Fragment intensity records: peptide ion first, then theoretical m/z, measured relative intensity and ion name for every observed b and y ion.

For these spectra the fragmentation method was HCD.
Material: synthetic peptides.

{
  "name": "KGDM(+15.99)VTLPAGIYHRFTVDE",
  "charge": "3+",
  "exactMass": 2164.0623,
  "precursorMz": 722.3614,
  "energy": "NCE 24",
  "mz_array": [148.060, 186.124, 263.087, 301.151, 452.220, 493.752, 533.751, 590.293, 618.804, 700.356, 702.849, 761.386, 766.373, 778.406, 809.915, 851.940, 859.449, 902.464, 903.432, 929.476, 951.998, 986.498, 1018.991, 1066.495, 1099.582],
  "intensity_array": [999, 78, 336, 157, 108, 98, 292, 104, 213, 246, 479, 489, 192, 130, 181, 128, 112, 185, 355, 178, 219, 358, 446, 314, 147],
  "assignment": ["y1", "b2", "y2", "b3", "y7++", "b10++", "y8++", "y9++", "y10++", "b13++", "y12++", "b7", "y6", "b14++", "y14++", "b15++", "y15++", "b16++", "y7", "b9", "b17++", "b10", "y18++", "y8", "b11"]
}

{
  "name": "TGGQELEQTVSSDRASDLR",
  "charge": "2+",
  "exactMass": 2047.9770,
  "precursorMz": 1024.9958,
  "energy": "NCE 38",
  "mz_array": [159.076, 175.119, 216.098, 288.203, 344.156, 473.199, 561.299, 586.283, 667.837, 717.400, 1006.491, 1559.730, 1761.789],
  "intensity_array": [49, 181, 29, 999, 67, 63, 49, 36, 25, 74, 24, 23, 168],
  "assignment": ["b2", "y1", "b3", "y2", "b4", "b5", "y5", "b6", "y12++", "y6", "y9", "b15", "b17"]
}

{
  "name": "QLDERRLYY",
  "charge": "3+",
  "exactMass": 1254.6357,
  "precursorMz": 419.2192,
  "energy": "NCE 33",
  "mz_array": [182.081, 345.145, 385.719, 399.714, 450.240, 456.257, 507.754, 537.788, 564.296, 614.330, 642.321],
  "intensity_array": [304, 53, 175, 12, 999, 23, 670, 50, 249, 32, 16],
  "assignment": ["y1", "y2", "y5++", "b6++", "y6++", "b7++", "y7++", "b8++", "y8++", "y4", "b5"]
}

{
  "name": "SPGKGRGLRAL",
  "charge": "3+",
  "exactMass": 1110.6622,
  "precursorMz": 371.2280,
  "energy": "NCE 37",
  "mz_array": [132.102, 185.092, 203.139, 214.119, 242.114, 343.227, 359.240, 371.738, 435.785, 464.296, 472.324, 512.822, 529.346, 685.447, 742.468],
  "intensity_array": [27, 31, 18, 3, 2, 6, 12, 70, 106, 999, 10, 148, 73, 1, 3],
  "assignment": ["y1", "b2", "y2", "b5++", "b3", "y6++", "y3", "y7++", "y8++", "y9++", "y4", "y10++", "y5", "y6", "y7"]
}

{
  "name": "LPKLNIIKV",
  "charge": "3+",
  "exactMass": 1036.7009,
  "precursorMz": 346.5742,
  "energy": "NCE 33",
  "mz_array": [118.086, 211.144, 246.181, 283.687, 339.239, 359.265, 414.289, 462.816, 472.349, 566.366, 586.392, 679.450, 699.476, 792.534, 827.571],
  "intensity_array": [121, 32, 999, 32, 344, 222, 86, 103, 48, 815, 94, 345, 233, 15, 183],
  "assignment": ["y1", "b2", "y2", "b5++", "b3", "y3", "y7++", "y8++", "y4", "b5", "y5", "b6", "y6", "b7", "y7"]
}

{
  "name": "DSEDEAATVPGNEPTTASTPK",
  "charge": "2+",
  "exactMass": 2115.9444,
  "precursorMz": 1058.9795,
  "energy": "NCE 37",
  "mz_array": [147.113, 203.066, 244.166, 332.109, 345.213, 432.245, 447.136, 503.282, 576.178, 604.330, 647.216, 718.253, 802.430, 931.473, 1102.537, 1199.590, 1298.659, 1399.706],
  "intensity_array": [51, 185, 324, 401, 96, 79, 371, 106, 212, 153, 180, 69, 579, 65, 54, 999, 55, 55],
  "assignment": ["y1", "b2", "y2", "b3", "y3", "y4", "b4", "y5", "b5", "y6", "b6", "b7", "y8", "y9", "y11", "y12", "y13", "y14"]
}

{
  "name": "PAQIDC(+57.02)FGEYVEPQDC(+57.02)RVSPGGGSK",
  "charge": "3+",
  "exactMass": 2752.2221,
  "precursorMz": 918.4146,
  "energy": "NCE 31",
  "mz_array": [147.113, 169.097, 234.145, 291.166, 297.156, 348.188, 405.209, 410.240, 502.262, 502.751, 525.267, 560.264, 589.294, 624.294, 672.820, 685.297, 688.362, 737.341, 786.875, 832.366, 844.464, 868.407, 889.387, 932.928, 961.439, 1004.494, 1018.430, 1034.973, 1114.989, 1119.521, 1126.491, 1172.502, 1181.493, 1229.044, 1247.580, 1293.073, 1328.592, 1344.632, 1409.604, 1473.675, 1572.744, 1735.807, 1921.871],
  "intensity_array": [63, 229, 51, 44, 999, 47, 31, 196, 315, 257, 202, 30, 107, 20, 779, 61, 27, 177, 112, 63, 17, 209, 33, 111, 322, 182, 115, 178, 213, 72, 18, 308, 60, 183, 34, 43, 65, 504, 28, 185, 61, 35, 17],
  "assignment": ["y1", "b2", "y2", "y3", "b3", "y4", "y5", "b4", "y6", "y10++", "b5", "y11++", "y7", "y12++", "y13++", "b6", "y8", "y14++", "y15++", "b7", "y9", "y16++", "b8", "y17++", "y18++", "y10", "b9", "y19++", "y20++", "y11", "b19++", "y21++", "b10", "y22++", "y12", "y23++", "y24++", "y13", "b12", "y14", "y15", "y16", "y18"]
}

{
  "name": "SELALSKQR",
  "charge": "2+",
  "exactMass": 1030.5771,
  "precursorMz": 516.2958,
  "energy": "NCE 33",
  "mz_array": [175.119, 217.082, 259.656, 303.178, 316.198, 330.166, 351.716, 401.203, 408.259, 431.272, 472.780, 514.287, 518.305, 601.319, 631.389, 702.426, 815.510, 857.473, 944.552],
  "intensity_array": [139, 999, 19, 82, 156, 552, 331, 281, 653, 153, 90, 27, 868, 9, 818, 887, 446, 12, 5],
  "assignment": ["y1", "b2", "y4++", "y2", "y5++", "b3", "y6++", "b4", "y7++", "y3", "y8++", "b5", "y4", "b6", "y5", "y6", "y7", "b8", "y8"]
}

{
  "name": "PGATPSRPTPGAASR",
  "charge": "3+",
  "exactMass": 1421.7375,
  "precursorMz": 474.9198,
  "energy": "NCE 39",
  "mz_array": [155.081, 175.119, 226.119, 262.151, 279.653, 327.166, 333.188, 334.180, 382.706, 404.225, 461.247, 500.270, 548.797, 558.299, 599.320, 634.839, 659.347, 663.350, 756.400, 764.405],
  "intensity_array": [251, 154, 195, 16, 14, 24, 20, 11, 17, 21, 34, 36, 383, 112, 105, 219, 16, 999, 267, 18],
  "assignment": ["b2", "y1", "b3", "y2", "y6++", "b4", "y3", "b7++", "b8++", "y4", "y5", "y10++", "y11++", "y6", "y12++", "y13++", "y7", "y14++", "y8", "b8"]
}

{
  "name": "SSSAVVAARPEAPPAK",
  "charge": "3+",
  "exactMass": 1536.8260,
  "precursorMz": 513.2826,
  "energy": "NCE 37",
  "mz_array": [147.113, 175.071, 218.150, 242.150, 262.103, 315.203, 333.140, 355.198, 412.255, 432.209, 468.767, 483.293, 504.285, 553.819, 603.354, 638.872, 682.388, 709.388, 865.489, 936.526, 1007.563, 1106.632],
  "intensity_array": [536, 438, 50, 64, 71, 349, 107, 52, 872, 55, 148, 191, 524, 999, 465, 279, 186, 158, 244, 123, 359, 227],
  "assignment": ["y1", "b2", "y2", "y5++", "b3", "y3", "b4", "y7++", "y4", "b5", "y9++", "y5", "y10++", "y11++", "y12++", "y13++", "y14++", "y7", "y8", "y9", "y10", "y11"]
}

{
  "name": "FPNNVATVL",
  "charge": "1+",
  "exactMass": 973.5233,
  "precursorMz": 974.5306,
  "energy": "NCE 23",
  "mz_array": [245.128, 359.171, 473.214, 572.283, 616.366, 643.320, 730.409, 744.367, 827.462, 843.436],
  "intensity_array": [11, 23, 98, 542, 10, 450, 17, 317, 39, 999],
  "assignment": ["b2", "b3", "b4", "b5", "y6", "b6", "y7", "b7", "y8", "b8"]
}